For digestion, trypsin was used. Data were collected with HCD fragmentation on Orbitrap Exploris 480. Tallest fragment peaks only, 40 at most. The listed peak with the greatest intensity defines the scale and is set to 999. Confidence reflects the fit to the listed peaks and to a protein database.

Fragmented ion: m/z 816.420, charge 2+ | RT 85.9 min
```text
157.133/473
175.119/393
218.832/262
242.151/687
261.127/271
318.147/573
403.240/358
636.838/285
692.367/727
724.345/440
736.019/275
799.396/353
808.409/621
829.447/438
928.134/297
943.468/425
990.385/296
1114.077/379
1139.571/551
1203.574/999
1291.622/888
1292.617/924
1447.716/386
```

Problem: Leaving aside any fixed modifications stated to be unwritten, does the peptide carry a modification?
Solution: No, nothing to report.

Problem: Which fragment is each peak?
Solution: {"y_1 +R": 175.119, "y_5": 692.367, "y_6 +H": 829.447, "y_7 +N": 943.468, "y_10 +SNF": 1291.622, "y_12 +GV": 1447.716, "y_12++": 724.345, "b_3 +ALG": 242.151, "a_2": 157.133, "y_10 iso1": 1292.617}

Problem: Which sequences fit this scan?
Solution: ALGVSNFNHFQIER, 0.99

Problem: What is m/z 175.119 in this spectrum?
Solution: That peak, m/z 175.119, is y_1: the last residue (R), charge 1+.

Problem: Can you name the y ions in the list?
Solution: y1, y5, y6, y7, y10 and y12.